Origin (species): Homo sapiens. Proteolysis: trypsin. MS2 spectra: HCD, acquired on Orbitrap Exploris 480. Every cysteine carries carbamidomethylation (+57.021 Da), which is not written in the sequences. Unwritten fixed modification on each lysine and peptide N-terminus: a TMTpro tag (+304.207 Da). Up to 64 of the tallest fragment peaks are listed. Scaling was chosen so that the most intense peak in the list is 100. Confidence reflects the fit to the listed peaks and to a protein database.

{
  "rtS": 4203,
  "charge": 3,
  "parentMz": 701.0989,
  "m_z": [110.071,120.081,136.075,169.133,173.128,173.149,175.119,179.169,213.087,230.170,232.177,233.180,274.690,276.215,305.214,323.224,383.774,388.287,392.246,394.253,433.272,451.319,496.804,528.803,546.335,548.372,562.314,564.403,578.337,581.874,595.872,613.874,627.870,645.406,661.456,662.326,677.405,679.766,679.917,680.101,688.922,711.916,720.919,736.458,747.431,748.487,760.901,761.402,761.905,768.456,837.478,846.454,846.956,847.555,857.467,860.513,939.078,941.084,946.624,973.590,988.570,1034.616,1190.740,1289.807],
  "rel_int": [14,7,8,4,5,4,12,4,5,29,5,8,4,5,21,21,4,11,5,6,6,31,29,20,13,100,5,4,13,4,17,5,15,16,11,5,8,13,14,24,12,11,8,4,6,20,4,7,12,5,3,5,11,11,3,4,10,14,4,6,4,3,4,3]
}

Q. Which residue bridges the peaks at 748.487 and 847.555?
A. Observed 99.068, residue mass 99.068, matched to valine (V).

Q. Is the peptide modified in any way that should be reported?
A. Yes, specifically oxidation on M1.

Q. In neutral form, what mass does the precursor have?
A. It comes to 2100.275 Da, via (m/z − 1.00728) × 3.

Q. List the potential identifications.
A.
#1 M[Oxidation]KGDVVVSLPK	99%

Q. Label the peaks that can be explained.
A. y1+ at 451.319; y2+ at 548.372; y2++ at 274.690; y3+ at 661.456; y4+ at 748.487; y5+ at 847.555; y6+ at 946.624; b4++ at 528.803; b5++ at 578.337; b6++ at 627.870; b7++ at 677.405; b8++ at 720.919; b6-CH4SO+ at 1190.740; b7-CH4SO+ at 1289.807; b8-H2O++ at 711.916; b9-H2O++ at 768.456; parent-CH4SO+++ at 679.766; whole tag at 305.214; parent-CH4SO+++ 13C at 680.101

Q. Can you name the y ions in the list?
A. y1, y2, y3, y4, y5 and y6.

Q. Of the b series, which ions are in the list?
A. b4, b5, b6, b7 and b8.

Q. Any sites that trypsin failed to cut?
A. Yes; the enzyme missed 1, after K2.

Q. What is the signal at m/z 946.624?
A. m/z 946.624 corresponds to y6+, i.e. the last 6 residues (VVSLPK), charge 1+.